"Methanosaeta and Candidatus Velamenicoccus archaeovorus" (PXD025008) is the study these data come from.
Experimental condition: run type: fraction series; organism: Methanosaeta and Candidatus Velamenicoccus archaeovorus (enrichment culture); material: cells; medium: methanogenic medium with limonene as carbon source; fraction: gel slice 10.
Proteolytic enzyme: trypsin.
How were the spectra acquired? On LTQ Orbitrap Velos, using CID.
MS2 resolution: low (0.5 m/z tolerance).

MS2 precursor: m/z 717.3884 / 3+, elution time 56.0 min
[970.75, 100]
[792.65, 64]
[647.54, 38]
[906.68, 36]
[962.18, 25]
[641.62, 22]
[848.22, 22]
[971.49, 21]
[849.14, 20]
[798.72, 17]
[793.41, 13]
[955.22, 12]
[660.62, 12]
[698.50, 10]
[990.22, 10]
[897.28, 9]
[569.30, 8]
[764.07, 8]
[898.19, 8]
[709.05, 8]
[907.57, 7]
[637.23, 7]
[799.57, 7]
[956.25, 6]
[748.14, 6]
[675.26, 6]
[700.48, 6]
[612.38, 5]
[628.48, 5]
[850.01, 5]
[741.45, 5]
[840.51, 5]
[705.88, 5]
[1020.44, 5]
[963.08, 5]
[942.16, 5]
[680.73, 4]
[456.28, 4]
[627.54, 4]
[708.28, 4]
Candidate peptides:
* AGIDVVTAGLKDGLVEGSHGVR: 90%
Mods: none; Chemical formula: C92H156N28O31; Monoisotopic mass: 2149.1491 Da; Mass error: -2.7 ppm; Share of listed intensity explained: 16%; Backbone bonds with an ion: 7 of 21; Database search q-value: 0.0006
Fragment ions:
612.38 → y6+
741.45 → y7+
840.51 → y8+
627.54 → y12++
748.14 → y15++
848.22 → y17++
955.22 → y19++
456.28 → b5+
798.72 → y16++ or b17++
897.28 → b10+ or y18++